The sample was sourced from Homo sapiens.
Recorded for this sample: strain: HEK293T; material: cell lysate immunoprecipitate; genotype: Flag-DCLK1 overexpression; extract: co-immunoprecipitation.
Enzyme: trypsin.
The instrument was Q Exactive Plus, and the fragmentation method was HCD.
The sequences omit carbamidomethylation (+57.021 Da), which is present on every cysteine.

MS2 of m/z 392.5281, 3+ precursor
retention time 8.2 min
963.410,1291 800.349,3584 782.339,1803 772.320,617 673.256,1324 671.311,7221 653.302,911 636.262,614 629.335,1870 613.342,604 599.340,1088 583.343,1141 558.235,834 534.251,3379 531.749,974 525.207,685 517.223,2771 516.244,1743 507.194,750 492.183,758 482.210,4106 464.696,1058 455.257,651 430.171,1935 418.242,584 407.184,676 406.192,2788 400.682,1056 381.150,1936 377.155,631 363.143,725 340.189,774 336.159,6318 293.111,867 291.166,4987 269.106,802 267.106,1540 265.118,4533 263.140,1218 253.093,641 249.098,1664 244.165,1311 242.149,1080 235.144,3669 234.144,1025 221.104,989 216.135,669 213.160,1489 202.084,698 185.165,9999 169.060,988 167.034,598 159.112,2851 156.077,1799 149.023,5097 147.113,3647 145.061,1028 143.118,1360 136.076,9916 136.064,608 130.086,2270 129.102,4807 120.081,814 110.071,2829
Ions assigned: [(110.071, "H immonium"), (129.102, "y1-H2O"), (130.086, "y1-NH3"), (136.076, "Y immonium"), (145.061, "int(GS)"), (147.113, "y1"), (185.165, "a2"), (213.160, "b2"), (216.135, "y2-H2O"), (234.144, "y2"), (235.144, "int(VY-CO)"), (249.098, "int(EH-H2O)"), (263.140, "int(VY)"), (265.118, "int(YE-CO)"), (267.106, "int(EH)"), (291.166, "y3"), (293.111, "int(YE)"), (336.159, "y6(2+)"), (381.150, "int(HQD)"), (400.682, "y7(2+)"), (406.192, "y4"), (430.171, "int(YEH)"), (482.210, "y8(2+)"), (516.244, "y5-H2O"), (517.223, "y5-NH3"), (531.749, "y9(2+)"), (534.251, "y5"), (653.302, "y6-H2O"), (671.311, "y6"), (782.339, "y7-H2O"), (800.349, "y7"), (963.410, "y8")]
First choice: LVYEHQDGSK
Probability correct: 99%
Modifications: none
Molecular formula: C51H78N14O18
Calculated monoisotopic mass: 1174.5619 Da
Precursor error: +0.5 ppm
Matched intensity: 74%
Bonds covered: 9 of 9
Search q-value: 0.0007
Source protein: Serine/threonine-protein kinase DCLK1 (DCLK1, O15075)
Organism: Homo sapiens
Specificity: one end was not made by the enzyme
Order not shown by the fragments: none